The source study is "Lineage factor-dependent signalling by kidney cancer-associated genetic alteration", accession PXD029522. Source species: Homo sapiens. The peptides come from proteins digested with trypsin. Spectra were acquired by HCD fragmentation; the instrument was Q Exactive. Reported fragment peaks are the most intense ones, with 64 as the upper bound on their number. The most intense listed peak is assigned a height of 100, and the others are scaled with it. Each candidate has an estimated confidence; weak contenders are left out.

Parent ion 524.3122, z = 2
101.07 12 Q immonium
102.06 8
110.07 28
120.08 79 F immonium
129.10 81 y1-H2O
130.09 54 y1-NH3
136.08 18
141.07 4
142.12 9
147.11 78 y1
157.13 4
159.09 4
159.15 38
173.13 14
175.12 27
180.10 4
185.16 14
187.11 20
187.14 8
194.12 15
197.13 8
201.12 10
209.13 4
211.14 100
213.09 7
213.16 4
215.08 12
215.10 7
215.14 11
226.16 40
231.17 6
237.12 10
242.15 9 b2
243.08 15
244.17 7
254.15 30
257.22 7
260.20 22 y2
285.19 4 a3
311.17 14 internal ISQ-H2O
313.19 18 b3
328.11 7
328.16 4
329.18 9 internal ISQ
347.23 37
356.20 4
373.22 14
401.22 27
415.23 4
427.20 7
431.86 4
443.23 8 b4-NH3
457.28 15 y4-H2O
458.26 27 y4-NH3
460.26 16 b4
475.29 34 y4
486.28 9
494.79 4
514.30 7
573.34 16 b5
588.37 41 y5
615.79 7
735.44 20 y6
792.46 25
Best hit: LQAFISQLK (90%); LQAFIQSLK (5%)
Modifications: none; Monoisotopic mass: 1046.6124 Da; Precursor error: -2.5 ppm; Bond coverage: 6 of 8; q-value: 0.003; From protein: U5 small nuclear ribonucleoprotein 200 kDa helicase (SNRNP200, O75643); Residues: 1063-1071; Protein's organism: Homo sapiens; Measured neutral mass: 1046.610 Da; Specificity: one end was not made by the enzyme